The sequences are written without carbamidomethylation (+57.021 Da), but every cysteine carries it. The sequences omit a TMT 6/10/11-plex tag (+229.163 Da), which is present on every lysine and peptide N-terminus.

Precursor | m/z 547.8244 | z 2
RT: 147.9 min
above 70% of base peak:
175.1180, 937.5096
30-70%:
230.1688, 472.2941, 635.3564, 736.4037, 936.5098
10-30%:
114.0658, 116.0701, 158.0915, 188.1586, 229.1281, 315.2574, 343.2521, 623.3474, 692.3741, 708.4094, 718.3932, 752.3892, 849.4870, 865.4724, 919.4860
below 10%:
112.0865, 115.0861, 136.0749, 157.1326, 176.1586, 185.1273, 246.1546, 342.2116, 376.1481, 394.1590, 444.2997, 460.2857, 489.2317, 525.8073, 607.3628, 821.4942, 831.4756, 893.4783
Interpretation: IEYTLAR, probability 99%
Molecular formula: C47[13C]4H84N11[15N]O14
Theoretical neutral mass: 1093.6334 Da
Matched intensity: 70%
Backbone bonds with an ion: 6 of 6
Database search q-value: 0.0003
Residues the ladder does not order: none
Identified fragments: y1 at 175.1180, whole tag at 230.1688, b4 at 736.4037, b3 at 635.3564, b2 at 472.2941, y5 at 623.3474, y1-NH3 at 158.0915, y6 at 752.3892, b4-H2O at 718.3932, b5 at 849.4870, b1 at 343.2521, y2-NH3 at 229.1281, a1 at 315.2574, a4 at 708.4094, Y immonium at 136.0749, R-NH3 immonium at 112.0865, b5-H2O at 831.4756, y2 at 246.1546, int. EYT-H2O at 376.1481, a3 at 607.3628, a5 at 821.4942, y3-NH3 at 342.2116, a2 at 444.2997, y4 at 460.2857, int. LA at 185.1273, int. LA-CO at 157.1326, int. EYT at 394.1590

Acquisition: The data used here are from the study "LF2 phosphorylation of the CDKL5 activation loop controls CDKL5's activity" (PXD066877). Source organism: Chlamydomonas reinhardtii. Cleaved with trypsin. Ions fragmented via HCD.